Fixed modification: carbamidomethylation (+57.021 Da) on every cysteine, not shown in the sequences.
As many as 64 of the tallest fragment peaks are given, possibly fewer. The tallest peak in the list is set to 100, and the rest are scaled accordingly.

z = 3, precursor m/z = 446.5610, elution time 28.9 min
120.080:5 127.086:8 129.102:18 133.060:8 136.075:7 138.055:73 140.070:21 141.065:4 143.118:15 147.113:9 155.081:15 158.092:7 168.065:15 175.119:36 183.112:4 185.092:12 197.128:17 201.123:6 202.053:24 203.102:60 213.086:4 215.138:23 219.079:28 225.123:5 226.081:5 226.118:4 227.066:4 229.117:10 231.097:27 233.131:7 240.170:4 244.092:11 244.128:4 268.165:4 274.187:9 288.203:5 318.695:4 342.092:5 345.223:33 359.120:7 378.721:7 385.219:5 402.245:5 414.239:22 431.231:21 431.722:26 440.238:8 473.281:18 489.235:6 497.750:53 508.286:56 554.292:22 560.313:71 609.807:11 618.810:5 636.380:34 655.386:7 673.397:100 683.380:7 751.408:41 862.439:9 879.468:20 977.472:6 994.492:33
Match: TEIDQDKYAVR
Est. probability: 0.99
Chemical formula: C57H92N16O21
Precursor error: -0.8 ppm
Bonds covered: 10 of 10
Protein's organism: Homo sapiens
Annotated peaks: 203.102: a2 | 508.286: y4 | 497.750: y8++ | 751.408: y6 | 175.119: y1 | 636.380: y5 | 994.492: y8 | 345.223: y3 | 231.097: b2 | 431.722: y7-NH3++ | 554.292: y9++ | 431.231: y7-H2O++ | 879.468: y7 | 244.092: internal DQ | 609.807: y10-H2O++ | 229.117: internal ID | 862.439: y7-NH3 | 274.187: y2 | 440.238: y7++ | 136.075: imm Y | 359.120: internal DQD | 158.092: y1-NH3 | 201.123: internal ID-CO | 977.472: y8-NH3 | 489.235: y8-NH3++ | 618.810: y10++ | 213.086: b2-H2O | 244.128: internal DK | 318.695: y5++

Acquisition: The sample comes from Homo sapiens. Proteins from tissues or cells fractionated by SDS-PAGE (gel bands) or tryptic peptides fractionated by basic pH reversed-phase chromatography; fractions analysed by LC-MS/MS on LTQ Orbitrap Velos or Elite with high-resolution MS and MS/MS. Sample details: clinical group: histologically normal; time: adult; material: platelets; extract: SDS-PAGE gel protein fractionation; method: gel fractionation, LTQ Orbitrap Elite; fraction: 22. Peptide fragmentation: HCD.